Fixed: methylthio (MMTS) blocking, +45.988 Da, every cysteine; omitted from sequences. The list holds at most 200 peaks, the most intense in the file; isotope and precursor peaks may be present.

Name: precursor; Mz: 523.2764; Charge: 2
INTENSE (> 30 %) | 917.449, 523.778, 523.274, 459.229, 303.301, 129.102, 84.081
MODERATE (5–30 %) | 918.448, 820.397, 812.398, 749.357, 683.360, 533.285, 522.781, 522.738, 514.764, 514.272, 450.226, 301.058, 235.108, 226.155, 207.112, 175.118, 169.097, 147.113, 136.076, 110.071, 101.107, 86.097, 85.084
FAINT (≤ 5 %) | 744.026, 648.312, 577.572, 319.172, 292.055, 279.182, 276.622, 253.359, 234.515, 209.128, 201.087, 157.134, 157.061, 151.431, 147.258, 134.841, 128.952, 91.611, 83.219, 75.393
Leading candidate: KPATDGMAVR (99%)
Mods: none; Elemental formula: C43H76N14O14S; Precursor mass error: -0.4 ppm; Cleavages seen: 6 of 9; Protein match: Histone deacetylase complex subunit SAP130 (Sap130, Q8BIH0); Order not fixed by the main ion series: G6-V9
Annotated peaks: 84.081: immonium K-NH3, 85.084: immonium K-NH3 isotope, 101.107: a1, 169.097: internal PA, 175.118: y1, 209.128: b2-NH3, 226.155: b2, 279.182: b3-H2O, 450.226: y9-H2O²⁺, 459.229: y9²⁺, 514.272: p-H2O²⁺, 514.764: p-NH3²⁺, 523.274: p²⁺, 523.778: p²⁺ isotope, 533.285: y5, 648.312: y6, 749.357: y7, 820.397: y8, 917.449: y9, 918.448: y9 isotope

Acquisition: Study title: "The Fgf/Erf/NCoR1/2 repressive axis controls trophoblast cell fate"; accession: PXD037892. The sample was taken from Mus musculus. The study asks how Fgf/Erk signalling inhibition in mouse trophoblast stem cells turns the repressor Erf into a partner of the NCoR1/2 co-repressor complex to drive differentiation. Flag-tagged Erf or Tbl1x was pulled down from nuclear extracts of PD0325901-treated cells and interactors were identified by mass spectrometry. These two runs are Tbl1x-3xFlag pull-downs after PD treatment. Digest: trypsin. Precursors were fragmented using HCD.